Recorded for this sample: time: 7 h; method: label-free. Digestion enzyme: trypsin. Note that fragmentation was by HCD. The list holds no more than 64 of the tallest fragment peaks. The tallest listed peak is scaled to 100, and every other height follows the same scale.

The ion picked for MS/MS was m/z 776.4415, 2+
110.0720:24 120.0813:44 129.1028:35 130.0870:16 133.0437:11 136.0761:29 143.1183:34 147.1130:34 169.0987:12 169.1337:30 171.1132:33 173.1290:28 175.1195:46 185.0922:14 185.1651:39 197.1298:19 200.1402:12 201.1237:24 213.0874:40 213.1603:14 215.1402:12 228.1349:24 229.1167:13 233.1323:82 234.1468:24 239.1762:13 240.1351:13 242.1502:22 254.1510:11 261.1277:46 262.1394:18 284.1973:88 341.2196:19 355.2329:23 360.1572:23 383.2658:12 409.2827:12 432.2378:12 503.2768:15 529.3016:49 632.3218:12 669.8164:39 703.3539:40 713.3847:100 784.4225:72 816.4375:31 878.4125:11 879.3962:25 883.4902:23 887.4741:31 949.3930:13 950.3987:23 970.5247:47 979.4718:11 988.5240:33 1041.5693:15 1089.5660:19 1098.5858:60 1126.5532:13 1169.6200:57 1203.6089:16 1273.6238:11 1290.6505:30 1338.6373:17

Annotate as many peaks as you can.
147.1130 [y1 +K], 262.1394 [y2 +D], 529.3016 [y5 +PAV], 713.3847 [y7 +PS], 784.4225 [y8 +A], 883.4902 [y9 +V], 970.5247 [y10 +S], 1041.5693 [y11 +A], 1098.5858 [y12 +G], 1169.6200 [y13 +A], 171.1132 [b2 +GL], 284.1973 [b3 +L], 383.2658 [b4 +V], 129.1028 [y1-H2O], 130.0870 [y1-NH3], 143.1183 [a2], 228.1349 [int VAG], 341.2196 [int LVAG]

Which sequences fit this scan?
  GLLVAGASVAPSPAVDK: firm